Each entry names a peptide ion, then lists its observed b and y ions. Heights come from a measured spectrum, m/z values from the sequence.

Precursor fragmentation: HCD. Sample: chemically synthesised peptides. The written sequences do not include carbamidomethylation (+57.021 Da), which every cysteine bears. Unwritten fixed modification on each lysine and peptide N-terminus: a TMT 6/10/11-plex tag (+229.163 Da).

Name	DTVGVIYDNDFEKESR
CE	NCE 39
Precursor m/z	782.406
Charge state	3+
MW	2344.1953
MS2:
peak_mz:175.119; height:100; ion:y(1)+
peak_mz:262.151; height:82; ion:y(2)+
peak_mz:345.197; height:58; ion:b(1)+
peak_mz:374.729; height:25; ion:y(4)++
peak_mz:391.194; height:9; ion:y(3)+
peak_mz:439.251; height:4; ion:y(5)++
peak_mz:446.245; height:46; ion:b(2)+
peak_mz:512.785; height:85; ion:y(6)++
peak_mz:545.313; height:30; ion:b(3)+
peak_mz:570.298; height:6; ion:y(7)++
peak_mz:602.335; height:80; ion:b(4)+
peak_mz:627.320; height:55; ion:y(8)++
peak_mz:684.833; height:4; ion:y(9)++
peak_mz:701.403; height:80; ion:b(5)+
peak_mz:748.451; height:7; ion:y(4)+
peak_mz:766.365; height:7; ion:y(10)++
peak_mz:814.487; height:30; ion:b(6)+
peak_mz:822.907; height:6; ion:y(11)++
peak_mz:872.441; height:2; ion:y(12)++
peak_mz:877.494; height:3; ion:y(5)+
peak_mz:900.952; height:6; ion:y(13)++
peak_mz:950.486; height:4; ion:y(14)++
peak_mz:977.551; height:5; ion:b(7)+
peak_mz:978.012; height:2; ion:b(13)++
peak_mz:1001.010; height:5; ion:y(15)++
peak_mz:1024.562; height:9; ion:y(6)+
peak_mz:1042.533; height:4; ion:b(14)++
peak_mz:1086.049; height:7; ion:b(15)++
peak_mz:1092.578; height:14; ion:b(8)+
peak_mz:1139.589; height:3; ion:y(7)+
peak_mz:1206.620; height:2; ion:b(9)+
peak_mz:1253.632; height:5; ion:y(8)+
peak_mz:1321.647; height:4; ion:b(10)+
peak_mz:1368.659; height:4; ion:y(9)+
peak_mz:1531.723; height:3; ion:y(10)+

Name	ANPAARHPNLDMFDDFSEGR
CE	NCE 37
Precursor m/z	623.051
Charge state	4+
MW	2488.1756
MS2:
peak_mz:175.119; height:6; ion:y(1)+
peak_mz:232.140; height:16; ion:y(2)+
peak_mz:298.145; height:1; ion:y(5)++
peak_mz:301.207; height:4; ion:b(1)+
peak_mz:361.183; height:7; ion:y(3)+
peak_mz:386.883; height:22; ion:b(9)+++
peak_mz:405.743; height:21; ion:b(6)++
peak_mz:413.172; height:1; ion:y(7)++
peak_mz:415.250; height:29; ion:b(2)+
peak_mz:424.577; height:5; ion:b(10)+++
peak_mz:448.215; height:30; ion:y(4)+
peak_mz:462.919; height:59; ion:b(11)+++
peak_mz:474.272; height:42; ion:b(7)++
peak_mz:506.600; height:2; ion:b(12)+++
peak_mz:522.799; height:2; ion:b(8)++
peak_mz:579.820; height:21; ion:b(9)++
peak_mz:583.340; height:2; ion:b(4)+
peak_mz:593.965; height:1; ion:b(14)+++
peak_mz:595.283; height:31; ion:y(5)+
peak_mz:632.307; height:1; ion:b(15)+++
peak_mz:636.362; height:7; ion:b(10)++
peak_mz:654.377; height:2; ion:b(5)+
peak_mz:693.876; height:100; ion:b(11)++
peak_mz:710.310; height:25; ion:y(6)+
peak_mz:759.396; height:16; ion:b(12)++
peak_mz:810.478; height:3; ion:b(6)+
peak_mz:825.337; height:27; ion:y(7)+
peak_mz:832.930; height:2; ion:b(13)++
peak_mz:890.444; height:2; ion:b(14)++
peak_mz:947.537; height:1; ion:b(7)+
peak_mz:947.957; height:6; ion:b(15)++
peak_mz:972.406; height:12; ion:y(8)+
peak_mz:1103.446; height:4; ion:y(9)+
peak_mz:1218.473; height:2; ion:y(10)+

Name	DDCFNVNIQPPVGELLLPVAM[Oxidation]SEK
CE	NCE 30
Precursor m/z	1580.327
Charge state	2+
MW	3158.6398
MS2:
peak_mz:345.197; height:6; ion:b(1)+
peak_mz:376.276; height:10; ion:y(1)+
peak_mz:460.224; height:14; ion:b(2)+
peak_mz:505.318; height:2; ion:y(2)+
peak_mz:592.350; height:6; ion:y(3)+
peak_mz:620.255; height:2; ion:b(3)+
peak_mz:739.386; height:5; ion:y(4)+
peak_mz:767.323; height:5; ion:b(4)+
peak_mz:810.423; height:11; ion:y(5)+
peak_mz:881.366; height:10; ion:b(5)+
peak_mz:909.491; height:1; ion:y(6)+
peak_mz:913.021; height:5; ion:y(15)++
peak_mz:980.435; height:24; ion:b(6)+
peak_mz:1006.544; height:69; ion:y(7)+
peak_mz:1094.477; height:17; ion:b(7)+
peak_mz:1119.628; height:13; ion:y(8)+
peak_mz:1207.562; height:34; ion:b(8)+
peak_mz:1232.712; height:4; ion:y(9)+
peak_mz:1335.620; height:100; ion:b(9)+
peak_mz:1345.796; height:4; ion:y(10)+
peak_mz:1432.673; height:2; ion:b(10)+
peak_mz:1474.839; height:1; ion:y(11)+
peak_mz:1531.860; height:7; ion:y(12)+
peak_mz:1628.794; height:4; ion:b(12)+
peak_mz:1727.981; height:2; ion:y(14)+
peak_mz:1825.034; height:24; ion:y(15)+
peak_mz:1953.093; height:3; ion:y(16)+

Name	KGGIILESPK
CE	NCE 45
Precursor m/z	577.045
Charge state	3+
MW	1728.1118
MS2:
peak_mz:237.168; height:15; ion:y(2)++
peak_mz:294.218; height:4; ion:b(1)++
peak_mz:322.728; height:7; ion:b(2)++
peak_mz:351.239; height:93; ion:b(3)++
peak_mz:376.276; height:62; ion:y(1)+
peak_mz:407.781; height:83; ion:b(4)++
peak_mz:464.323; height:59; ion:b(5)++
peak_mz:473.328; height:100; ion:y(2)+
peak_mz:520.865; height:21; ion:b(6)++
peak_mz:543.342; height:5; ion:y(8)++
peak_mz:560.361; height:36; ion:y(3)+
peak_mz:585.387; height:13; ion:b(7)++
peak_mz:587.428; height:13; ion:b(1)+
peak_mz:628.903; height:2; ion:b(8)++
peak_mz:644.450; height:7; ion:b(2)+
peak_mz:689.403; height:23; ion:y(4)+
peak_mz:701.471; height:34; ion:b(3)+
peak_mz:802.487; height:14; ion:y(5)+
peak_mz:814.555; height:34; ion:b(4)+
peak_mz:915.571; height:7; ion:y(6)+
peak_mz:927.639; height:21; ion:b(5)+
peak_mz:1040.723; height:8; ion:b(6)+
peak_mz:1169.766; height:7; ion:b(7)+

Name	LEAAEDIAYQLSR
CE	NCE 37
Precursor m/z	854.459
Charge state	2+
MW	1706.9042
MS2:
peak_mz:175.119; height:46; ion:y(1)+
peak_mz:262.151; height:8; ion:y(2)+
peak_mz:343.254; height:44; ion:b(1)+
peak_mz:375.235; height:6; ion:y(3)+
peak_mz:472.297; height:50; ion:b(2)+
peak_mz:503.294; height:6; ion:y(4)+
peak_mz:543.334; height:25; ion:b(3)+
peak_mz:614.371; height:19; ion:b(4)+
peak_mz:666.357; height:8; ion:y(5)+
peak_mz:737.394; height:14; ion:y(6)+
peak_mz:743.414; height:15; ion:b(5)+
peak_mz:850.478; height:79; ion:y(7)+
peak_mz:858.441; height:100; ion:b(6)+
peak_mz:965.505; height:19; ion:y(8)+
peak_mz:971.525; height:26; ion:b(7)+
peak_mz:1042.562; height:42; ion:b(8)+
peak_mz:1094.548; height:12; ion:y(9)+
peak_mz:1165.585; height:18; ion:y(10)+
peak_mz:1205.625; height:15; ion:b(9)+
peak_mz:1236.622; height:34; ion:y(11)+
peak_mz:1333.684; height:8; ion:b(10)+
peak_mz:1365.664; height:31; ion:y(12)+
peak_mz:1533.800; height:12; ion:b(12)+